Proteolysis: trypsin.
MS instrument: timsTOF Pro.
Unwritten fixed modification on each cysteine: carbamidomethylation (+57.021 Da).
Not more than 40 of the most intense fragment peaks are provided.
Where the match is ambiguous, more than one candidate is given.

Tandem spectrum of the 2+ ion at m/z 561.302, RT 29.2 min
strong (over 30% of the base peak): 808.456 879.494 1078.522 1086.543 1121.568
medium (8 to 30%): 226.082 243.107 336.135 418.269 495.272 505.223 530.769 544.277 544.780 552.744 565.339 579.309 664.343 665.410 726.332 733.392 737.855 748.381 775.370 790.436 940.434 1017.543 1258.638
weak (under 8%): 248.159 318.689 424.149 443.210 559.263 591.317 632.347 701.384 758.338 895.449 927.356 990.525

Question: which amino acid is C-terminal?
Lysine, K.

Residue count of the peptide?
11 residues in total.

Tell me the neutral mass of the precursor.
Taking the proton mass 1.00728 off the m/z and then multiplying by 2 gives 1120.589 Da.

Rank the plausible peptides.
NQAGSVFGITK, 99%

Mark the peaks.
226.082 = b_2-17 | 243.107 = b_2 | 248.159 = y_2 | 418.269 = y_4 | 495.272 = y_10-18^2 | 565.339 = y_5 | 790.436 = y_8-18 | 808.456 = y_8 | 879.494 = y_9 | 990.525 = y_10-17

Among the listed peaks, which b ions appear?
b2.